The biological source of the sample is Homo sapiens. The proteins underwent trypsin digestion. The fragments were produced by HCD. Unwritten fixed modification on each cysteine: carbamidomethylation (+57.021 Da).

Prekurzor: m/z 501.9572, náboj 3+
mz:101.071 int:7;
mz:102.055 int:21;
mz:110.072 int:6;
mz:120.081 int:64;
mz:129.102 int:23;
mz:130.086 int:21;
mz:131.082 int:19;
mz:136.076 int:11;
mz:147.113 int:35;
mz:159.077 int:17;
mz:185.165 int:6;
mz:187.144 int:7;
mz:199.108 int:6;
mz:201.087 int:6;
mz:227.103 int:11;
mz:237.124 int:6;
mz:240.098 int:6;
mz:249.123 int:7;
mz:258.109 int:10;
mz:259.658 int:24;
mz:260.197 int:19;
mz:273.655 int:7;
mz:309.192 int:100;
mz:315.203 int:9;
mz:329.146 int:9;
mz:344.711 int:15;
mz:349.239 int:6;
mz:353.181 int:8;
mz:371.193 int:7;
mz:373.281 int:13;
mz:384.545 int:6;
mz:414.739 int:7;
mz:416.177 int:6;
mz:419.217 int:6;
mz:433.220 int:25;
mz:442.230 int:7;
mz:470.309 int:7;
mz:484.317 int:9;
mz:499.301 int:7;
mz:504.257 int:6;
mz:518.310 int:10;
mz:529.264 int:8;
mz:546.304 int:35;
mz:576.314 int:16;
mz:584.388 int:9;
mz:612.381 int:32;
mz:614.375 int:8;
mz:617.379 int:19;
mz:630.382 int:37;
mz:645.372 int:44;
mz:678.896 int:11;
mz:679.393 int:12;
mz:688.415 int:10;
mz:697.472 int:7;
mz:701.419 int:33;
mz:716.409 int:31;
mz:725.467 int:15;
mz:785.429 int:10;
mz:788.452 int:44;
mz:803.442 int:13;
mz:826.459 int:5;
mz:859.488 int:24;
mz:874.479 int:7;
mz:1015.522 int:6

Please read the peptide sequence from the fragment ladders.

The precursor appears at m/z 501.9572 with charge 3+; its neutral mass is 1502.850 Da.

y series, read from the C-terminus, starting from water plus a proton (19.018):
y1 147.113: +128.095 = K
y2 260.197: +113.084 = L/I
y3 373.281: +113.084 = L/I
y5 630.382: +257.101 = possibly A + W, or C(+57.02) + P, or E + Q
y6 701.419: +71.037 = A
y7 788.452: +87.033 = S
y8 859.488: +71.036 = A
Gap from the last y ion to MH+: 644.37 = residues not identified by this step

In the b series, reading runs from the N-terminus and begins at a proton (1.007):
b? 433.220: +432.213 = residues not identified by this step
b? 546.304: +113.084 = L/I
b? 645.372: +99.068 = V
b? 716.409: +71.037 = A
b? 803.442: +87.033 = S
b? 874.479: +71.037 = A

These steps get as far as (432.213 Da)LVASA(257.101 Da)LLK, leaving the gaps open. L stands for leucine or isoleucine, which have the same mass.

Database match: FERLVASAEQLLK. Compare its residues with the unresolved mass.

432.213 Da is FER, whose residues add up to 432.212.
257.101 Da is EQ, whose residues add up to 257.101.
The peptide's calculated mass is 1502.846 Da.

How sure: high
Annotated peaks: 101.071: Imm-Q, 102.055: Imm-E, 120.081: Imm-F, 129.102: y1-18, 130.086: y1-17, 131.082: internal-AS-28, 147.113: y1, 159.077: internal-AS, 187.144: y3(2+), 201.087: internal-AE, 240.098: internal-EQ-18, 249.123: a2, 258.109: internal-EQ, 260.197: y2, 273.655: b4(2+), 329.146: internal-AEQ, 353.181: internal-EQL-18, 371.193: internal-EQL, 373.281: y3, 416.177: internal-SAEQ, 433.220: b3, 442.230: internal-AEQL, 484.317: y4-17, 518.310: a4, 546.304: b4, 614.375: y11(2+), 617.379: a5, 630.382: y5, 645.372: b5, 678.896: y12(2+), 688.415: a6, 701.419: y6, 716.409: b6, 785.429: b7-18, 788.452: y7, 803.442: b7, 859.488: y8, 874.479: b8
Probably co-isolated: TLRAGLLEPEVFHLNPAK (4+), giving 315.203: y3, 499.301: b5, 612.381: b6, 679.393: y6, 725.467: b7, 826.459: y7